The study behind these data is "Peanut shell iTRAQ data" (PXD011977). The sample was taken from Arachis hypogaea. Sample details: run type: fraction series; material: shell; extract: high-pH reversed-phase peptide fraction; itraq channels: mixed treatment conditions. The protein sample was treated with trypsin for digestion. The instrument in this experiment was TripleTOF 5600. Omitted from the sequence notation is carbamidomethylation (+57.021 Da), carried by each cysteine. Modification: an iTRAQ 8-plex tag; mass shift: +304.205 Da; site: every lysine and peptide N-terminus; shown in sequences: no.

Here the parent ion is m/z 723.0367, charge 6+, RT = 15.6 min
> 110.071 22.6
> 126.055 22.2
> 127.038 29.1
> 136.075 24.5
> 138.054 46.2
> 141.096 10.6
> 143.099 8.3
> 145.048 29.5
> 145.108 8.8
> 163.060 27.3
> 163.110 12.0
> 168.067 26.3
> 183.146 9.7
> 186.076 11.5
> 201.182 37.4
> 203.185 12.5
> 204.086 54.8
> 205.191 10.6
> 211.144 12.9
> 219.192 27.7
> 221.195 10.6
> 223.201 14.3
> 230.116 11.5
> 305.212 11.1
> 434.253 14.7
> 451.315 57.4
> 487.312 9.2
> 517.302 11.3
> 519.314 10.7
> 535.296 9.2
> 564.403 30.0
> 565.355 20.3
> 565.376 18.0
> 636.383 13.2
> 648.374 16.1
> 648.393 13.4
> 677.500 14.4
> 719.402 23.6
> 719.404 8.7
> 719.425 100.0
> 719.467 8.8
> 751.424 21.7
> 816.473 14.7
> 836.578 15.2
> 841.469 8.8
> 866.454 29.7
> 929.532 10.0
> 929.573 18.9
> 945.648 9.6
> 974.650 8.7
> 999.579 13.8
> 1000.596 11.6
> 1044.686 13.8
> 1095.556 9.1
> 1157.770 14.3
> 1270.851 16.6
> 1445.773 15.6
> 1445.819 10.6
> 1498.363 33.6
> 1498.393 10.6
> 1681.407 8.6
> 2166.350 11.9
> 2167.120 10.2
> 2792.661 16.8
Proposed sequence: KVHAILTYN(HexNAc2Hex7)DTNHLIK
Conf.: 90%
Could also be: none in contention
Molecular formula: C164[13C]21H306N35[15N]3O78
Calculated mass: 4332.1762 Da
Error: +0.1 ppm
Bonds covered: 6 of 15
Order taken from the database: K1-V2, H3-A4, T7-L14
Explained peaks:
451.32 y1
564.40 y2
836.58 b2
1044.69 b4
1157.77 b5
1270.85 b6
945.65 a3
138.05 HexNAc fragment
168.07 HexNAc-2H2O
186.08 HexNAc-H2O
204.09 HexNAc
1498.36 Y1^2+
2792.66 Y0
110.07 imm H
136.08 imm Y
305.21 whole tag